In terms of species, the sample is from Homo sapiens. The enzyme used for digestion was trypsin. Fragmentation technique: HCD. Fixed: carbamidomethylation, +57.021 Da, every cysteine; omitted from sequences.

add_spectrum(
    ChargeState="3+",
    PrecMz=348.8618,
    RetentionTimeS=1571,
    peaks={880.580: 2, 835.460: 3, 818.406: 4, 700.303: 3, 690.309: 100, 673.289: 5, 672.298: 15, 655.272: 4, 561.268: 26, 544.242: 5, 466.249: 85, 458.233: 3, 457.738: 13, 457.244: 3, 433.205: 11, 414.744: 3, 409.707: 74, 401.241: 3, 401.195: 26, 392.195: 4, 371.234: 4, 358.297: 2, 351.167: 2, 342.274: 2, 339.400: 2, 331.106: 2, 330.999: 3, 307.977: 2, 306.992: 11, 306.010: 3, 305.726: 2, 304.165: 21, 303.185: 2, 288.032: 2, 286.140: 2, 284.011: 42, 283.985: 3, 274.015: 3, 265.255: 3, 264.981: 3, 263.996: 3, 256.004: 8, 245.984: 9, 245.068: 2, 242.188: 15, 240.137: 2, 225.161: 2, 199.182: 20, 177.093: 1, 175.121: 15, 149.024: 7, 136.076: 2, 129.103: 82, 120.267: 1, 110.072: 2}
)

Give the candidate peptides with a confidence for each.
LLKEQEER - secure, 99%

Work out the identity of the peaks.
y1 175.121, a2 199.182, internal LK 242.188, y2 304.165, internal LKE 371.234, y6-NH3^2 401.195, y6^2 409.707, y3 433.205, y7-H2O^2 457.244, y7-NH3^2 457.738, y7^2 466.249, y4-NH3 544.242, y4 561.268, y5-H2O 672.298, y5-NH3 673.289, y5 690.309, y6 818.406

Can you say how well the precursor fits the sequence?
The computed m/z is 348.8610; the error is therefore +2.3 ppm.

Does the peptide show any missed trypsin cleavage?
Yes; the enzyme missed 1, after K3.

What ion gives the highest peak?
m/z 690.309, ion y5, the last 5 residues (EQEER), charge 1+.